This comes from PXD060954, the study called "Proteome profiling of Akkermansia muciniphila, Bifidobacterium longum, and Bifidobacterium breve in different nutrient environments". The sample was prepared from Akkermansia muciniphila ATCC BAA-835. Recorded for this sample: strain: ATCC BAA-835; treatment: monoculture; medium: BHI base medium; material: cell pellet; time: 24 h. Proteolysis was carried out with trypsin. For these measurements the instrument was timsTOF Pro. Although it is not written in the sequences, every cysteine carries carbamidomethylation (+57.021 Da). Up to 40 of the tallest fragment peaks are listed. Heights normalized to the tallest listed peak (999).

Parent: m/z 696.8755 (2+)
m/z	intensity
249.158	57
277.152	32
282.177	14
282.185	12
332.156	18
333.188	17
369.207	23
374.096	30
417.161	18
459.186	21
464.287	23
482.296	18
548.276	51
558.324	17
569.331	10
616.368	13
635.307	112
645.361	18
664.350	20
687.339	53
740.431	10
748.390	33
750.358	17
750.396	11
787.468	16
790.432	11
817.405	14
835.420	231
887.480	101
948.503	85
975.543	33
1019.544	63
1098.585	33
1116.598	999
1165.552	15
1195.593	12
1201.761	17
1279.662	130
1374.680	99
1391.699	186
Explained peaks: y3 at 333.188, y5 at 548.276, y6 at 635.307, y7 at 748.390, y8 at 835.420, y9 at 948.503, y10 at 1019.544, y11 at 1116.598, y12 at 1279.662, b2 at 277.152, b5 at 558.324, b6 at 645.361, y8-H2O at 817.405, y11-H2O at 1098.585, b7-H2O at 740.431, a2 at 249.158, int. PAI at 282.177, int. YPA at 332.156, int. PAISL at 482.296
ID: IYPAISLSQSGTR
Confidence in the match: secure
PTMs: none | Chemical formula: C61H101N17O20 | Calculated mass: 1391.7409 Da | Share of listed intensity explained: 72% | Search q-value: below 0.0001 | From protein: Transcription termination factor Rho (rho, B2UR37) | Protein's organism: Akkermansia muciniphila | Measured neutral mass: 1391.736 Da